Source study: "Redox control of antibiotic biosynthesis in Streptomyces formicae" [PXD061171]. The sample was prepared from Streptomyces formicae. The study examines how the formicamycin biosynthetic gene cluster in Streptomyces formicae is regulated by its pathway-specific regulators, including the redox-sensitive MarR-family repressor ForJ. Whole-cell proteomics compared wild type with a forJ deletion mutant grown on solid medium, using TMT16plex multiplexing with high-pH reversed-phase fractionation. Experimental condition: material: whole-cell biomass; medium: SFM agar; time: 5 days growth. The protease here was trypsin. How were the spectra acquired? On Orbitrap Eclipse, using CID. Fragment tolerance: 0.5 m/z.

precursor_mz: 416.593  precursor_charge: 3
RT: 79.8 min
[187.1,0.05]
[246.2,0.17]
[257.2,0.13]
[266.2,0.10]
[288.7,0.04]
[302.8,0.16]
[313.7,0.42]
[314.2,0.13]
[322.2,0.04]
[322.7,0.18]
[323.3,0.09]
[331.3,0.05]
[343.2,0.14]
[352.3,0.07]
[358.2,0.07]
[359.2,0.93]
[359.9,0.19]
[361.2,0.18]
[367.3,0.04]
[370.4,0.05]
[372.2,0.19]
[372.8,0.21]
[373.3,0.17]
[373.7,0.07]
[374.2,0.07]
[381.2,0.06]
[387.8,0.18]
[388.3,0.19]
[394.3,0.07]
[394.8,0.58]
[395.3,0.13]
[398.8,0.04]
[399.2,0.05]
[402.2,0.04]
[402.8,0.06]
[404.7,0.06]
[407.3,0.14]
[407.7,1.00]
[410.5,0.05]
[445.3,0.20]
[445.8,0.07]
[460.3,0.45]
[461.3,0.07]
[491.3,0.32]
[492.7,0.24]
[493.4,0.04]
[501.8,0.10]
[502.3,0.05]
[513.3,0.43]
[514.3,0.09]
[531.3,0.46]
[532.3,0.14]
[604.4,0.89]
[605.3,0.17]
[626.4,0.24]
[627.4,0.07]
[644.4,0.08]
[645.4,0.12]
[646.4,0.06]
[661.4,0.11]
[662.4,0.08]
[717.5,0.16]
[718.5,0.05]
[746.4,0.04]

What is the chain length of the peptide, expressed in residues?
It contains 9 residues.

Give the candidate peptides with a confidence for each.
(tmtpro)-DALLATLAR - confident

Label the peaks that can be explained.
y2 at 246.2; y5++ at 266.2; y6++ at 322.7; y3 at 359.2; b5++ at 394.8; b6++ at 445.3; y4 at 460.3; y4 isotope at 461.3; b2 at 491.3; b7++ at 501.8; y5 at 531.3; y5 isotope at 532.3; b3 at 604.4; b3 isotope at 605.3; y6-H2O at 626.4; y6 at 644.4; b4 at 717.5; b4 isotope at 718.5